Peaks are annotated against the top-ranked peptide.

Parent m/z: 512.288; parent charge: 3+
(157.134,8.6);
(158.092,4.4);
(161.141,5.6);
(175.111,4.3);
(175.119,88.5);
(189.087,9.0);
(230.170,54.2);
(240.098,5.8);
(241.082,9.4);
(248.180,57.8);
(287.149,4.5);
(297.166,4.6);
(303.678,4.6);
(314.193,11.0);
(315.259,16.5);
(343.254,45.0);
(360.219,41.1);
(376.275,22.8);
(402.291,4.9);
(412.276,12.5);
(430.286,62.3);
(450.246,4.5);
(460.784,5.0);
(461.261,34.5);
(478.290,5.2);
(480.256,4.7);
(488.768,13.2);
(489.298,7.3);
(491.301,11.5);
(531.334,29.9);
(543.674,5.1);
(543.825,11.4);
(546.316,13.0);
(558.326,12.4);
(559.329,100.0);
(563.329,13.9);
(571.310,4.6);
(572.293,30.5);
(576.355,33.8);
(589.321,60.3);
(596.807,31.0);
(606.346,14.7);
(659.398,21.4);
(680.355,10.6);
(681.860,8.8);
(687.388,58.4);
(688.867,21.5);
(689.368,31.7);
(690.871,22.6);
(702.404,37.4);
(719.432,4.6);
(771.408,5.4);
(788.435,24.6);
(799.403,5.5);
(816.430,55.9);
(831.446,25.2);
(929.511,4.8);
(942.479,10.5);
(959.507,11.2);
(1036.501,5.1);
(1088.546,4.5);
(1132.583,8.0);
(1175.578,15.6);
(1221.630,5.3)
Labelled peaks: 175.119 [y1 +R], 478.290 [y3 +FR], 606.346 [y4 +Q], 303.678 [y4²⁺], 719.432 [y5 +L], 360.219 [y5²⁺], 488.768 [y7²⁺ +QE], 596.807 [y9²⁺ +SE], 343.254 [b1 +[TMT6plex]-L], 430.286 [b2 +S], 559.329 [b3 +E], 687.388 [b4 +Q], 816.430 [b5 +E], 929.511 [b6 +L], 158.092 [y1-NH3], 314.193 [y2-NH3], 461.261 [y3-NH3], 589.321 [y4-NH3], 702.404 [y5-NH3], 831.446 [y6-NH3], 959.507 [y7-NH3], 480.256 [y7-NH3²⁺], 1088.546 [y8-NH3], 1175.578 [y9-NH3], 412.276 [b2-H2O], 799.403 [b5-NH3], 315.259 [a1], 402.291 [a2], 531.334 [a3], 788.435 [a5], 230.170 [whole tag]
Sequence: [TMT6plex]-LSEQELQFRR
Confidence: 0.99
Modified residues: a TMT 6/10/11-plex tag on the N-terminus | Theoretical neutral mass: 1533.8466 Da | Cleavages seen: 8 of 9 | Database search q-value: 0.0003 | Source protein: MICOS complex subunit MIC60 (IMMT, Q16891) | Taxon: Homo sapiens

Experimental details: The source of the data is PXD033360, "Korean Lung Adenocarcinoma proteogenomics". The sample analysed here came from Homo sapiens. The protein sample was treated with trypsin for digestion. The instrument was Q Exactive, and the fragmentation method was HCD.